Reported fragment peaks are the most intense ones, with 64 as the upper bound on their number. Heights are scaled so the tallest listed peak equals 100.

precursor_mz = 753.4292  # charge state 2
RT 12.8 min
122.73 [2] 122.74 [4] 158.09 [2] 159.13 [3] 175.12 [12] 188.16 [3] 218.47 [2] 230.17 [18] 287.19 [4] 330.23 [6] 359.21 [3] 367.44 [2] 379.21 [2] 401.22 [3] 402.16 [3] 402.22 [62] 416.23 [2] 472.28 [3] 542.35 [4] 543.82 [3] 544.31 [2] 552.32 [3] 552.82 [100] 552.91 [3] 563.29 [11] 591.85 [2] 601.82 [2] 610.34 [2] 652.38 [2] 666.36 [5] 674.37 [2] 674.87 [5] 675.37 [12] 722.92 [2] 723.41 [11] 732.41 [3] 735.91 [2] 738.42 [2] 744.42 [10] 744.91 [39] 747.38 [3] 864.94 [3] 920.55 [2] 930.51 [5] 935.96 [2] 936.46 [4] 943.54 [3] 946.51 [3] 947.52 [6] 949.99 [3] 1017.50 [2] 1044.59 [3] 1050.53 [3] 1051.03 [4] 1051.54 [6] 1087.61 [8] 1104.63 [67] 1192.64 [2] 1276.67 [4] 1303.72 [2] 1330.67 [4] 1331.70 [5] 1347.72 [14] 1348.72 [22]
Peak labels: [(175.12, "y1 +R"), (379.21, "y3 +GF"), (563.29, "y5 +PS"), (920.55, "y6 +K(tmt)"), (1104.63, "y8 +PS"), (552.82, "y8^2+"), (610.34, "y9^2+ +D"), (287.19, "b1 +(tmt)-G"), (402.22, "b2 +D"), (472.28, "b5^2+ +PSK(tmt)"), (158.09, "y1-NH3"), (1087.61, "y8-NH3"), (543.82, "y8-H2O^2+"), (544.31, "y8-NH3^2+"), (601.82, "y9-NH3^2+"), (744.42, "prec-H2O^2+"), (744.91, "prec-NH3^2+"), (542.35, "internal PSK(tmt)"), (230.17, "whole tag")]
Putative peptide: (tmt)-GDPSK(tmt)PSGFR - strong, 95%
Intensity explained: 65% | Bond coverage: 6 of 9 | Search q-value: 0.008 | Protein: PDZ and LIM domain 1 (PDLIM1, A0A8V0ZLR0) | Residues: 285-294 | Organism: Gallus gallus | Observed mass: 1504.844 Da | Residues whose order the peaks leave open: P3-S4, P6-S7, G8-F9

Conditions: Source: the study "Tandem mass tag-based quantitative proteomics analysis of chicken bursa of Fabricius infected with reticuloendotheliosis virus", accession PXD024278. The sample material stems from Gallus gallus. Sample conditions: strain: specific-pathogen-free chicken; material: bursa of Fabricius; fraction: 8. Peptides were generated by digestion with trypsin. For these measurements the instrument was Q Exactive Plus and fragmentation was done by HCD.